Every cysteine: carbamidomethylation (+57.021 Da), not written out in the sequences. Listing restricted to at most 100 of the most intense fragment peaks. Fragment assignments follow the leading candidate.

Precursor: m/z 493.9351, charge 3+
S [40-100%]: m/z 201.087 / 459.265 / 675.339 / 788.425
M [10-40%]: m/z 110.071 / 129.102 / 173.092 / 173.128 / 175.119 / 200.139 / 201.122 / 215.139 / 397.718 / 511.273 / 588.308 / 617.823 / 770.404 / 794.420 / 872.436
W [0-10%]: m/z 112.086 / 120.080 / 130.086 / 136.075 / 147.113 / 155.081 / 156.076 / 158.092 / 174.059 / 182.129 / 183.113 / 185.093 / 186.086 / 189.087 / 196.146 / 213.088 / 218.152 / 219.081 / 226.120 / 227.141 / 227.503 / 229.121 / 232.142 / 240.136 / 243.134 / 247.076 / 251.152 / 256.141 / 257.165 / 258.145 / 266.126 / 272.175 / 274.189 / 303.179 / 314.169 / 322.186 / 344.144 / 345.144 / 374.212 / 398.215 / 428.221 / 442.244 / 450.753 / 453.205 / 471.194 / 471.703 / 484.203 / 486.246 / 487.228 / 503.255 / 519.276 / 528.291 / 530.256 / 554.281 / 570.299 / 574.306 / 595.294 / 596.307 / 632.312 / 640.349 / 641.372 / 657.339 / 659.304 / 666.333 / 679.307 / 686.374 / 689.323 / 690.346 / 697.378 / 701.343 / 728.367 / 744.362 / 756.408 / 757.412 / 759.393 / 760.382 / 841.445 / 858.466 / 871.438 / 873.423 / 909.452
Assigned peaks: 175.119 -> y1+, 374.212 -> y3+, 511.273 -> y4+, 256.141 -> y4++, 697.378 -> y6+, 794.420 -> y7+, 397.718 -> y7++, 909.452 -> y8+, 519.276 -> y9++, 640.349 -> y11++, 201.122 -> b2+, 686.374 -> b6+, 617.823 -> b11++, 158.092 -> y1-NH3+, 183.113 -> b2-H2O+, 173.128 -> a2+, 110.071 -> H immonium, 112.086 -> R-NH3 immonium
Putative peptide: SILEKDPSVHQAR (confidence 0.99)
Theoretical neutral mass: 1478.7841 Da; Error: -0.5 ppm; Explained intensity: 23%; Cleavages seen: 9 of 12; Protein: Tetratricopeptide repeat protein 1 (TTC1, Q3ZBR5); Measured neutral mass: 1478.783 Da; Residues the ladder does not order: S1-I2, L3-E4, S8-V9

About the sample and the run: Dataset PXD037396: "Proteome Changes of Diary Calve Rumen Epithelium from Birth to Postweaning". The biological material was derived from Bos taurus. Sample details: strain: Holstein; material: rumen epithelium. The proteins were cleaved with trypsin. Instrument: Q Exactive HF (fragmentation by HCD).